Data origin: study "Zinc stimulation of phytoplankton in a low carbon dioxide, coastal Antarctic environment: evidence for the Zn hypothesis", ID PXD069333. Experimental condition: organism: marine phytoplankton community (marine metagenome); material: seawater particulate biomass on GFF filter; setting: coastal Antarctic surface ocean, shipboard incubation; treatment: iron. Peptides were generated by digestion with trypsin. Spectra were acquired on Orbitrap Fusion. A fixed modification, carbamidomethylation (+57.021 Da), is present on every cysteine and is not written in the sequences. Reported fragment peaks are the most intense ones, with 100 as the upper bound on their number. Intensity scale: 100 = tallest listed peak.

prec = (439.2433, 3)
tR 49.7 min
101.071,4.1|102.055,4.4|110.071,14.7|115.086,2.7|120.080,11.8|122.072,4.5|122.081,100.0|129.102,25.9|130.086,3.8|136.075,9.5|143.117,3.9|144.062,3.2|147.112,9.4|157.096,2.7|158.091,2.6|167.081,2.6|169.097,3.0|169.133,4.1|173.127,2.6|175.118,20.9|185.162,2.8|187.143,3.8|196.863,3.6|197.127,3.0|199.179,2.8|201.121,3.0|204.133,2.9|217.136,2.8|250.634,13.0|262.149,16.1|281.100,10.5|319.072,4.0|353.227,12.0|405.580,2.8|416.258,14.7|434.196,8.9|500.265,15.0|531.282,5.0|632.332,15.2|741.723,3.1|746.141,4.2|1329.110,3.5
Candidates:
  RPVM[+15.9949]IATDVAAR: firm
Modifications: oxidation on M4 | Theoretical neutral mass: 1314.7078 Da | Precursor error: +0.2 ppm | Share of listed intensity explained: 25% | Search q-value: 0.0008 | Residues whose order the peaks leave open: R1-V3, I5-A6, V9-A11
Fragment annotation:
  175.118 y1
  632.332 y6
  500.265 b4
  416.258 y4
  250.634 b4(2+)
  353.227 b3
  531.282 y5
  158.091 y1-17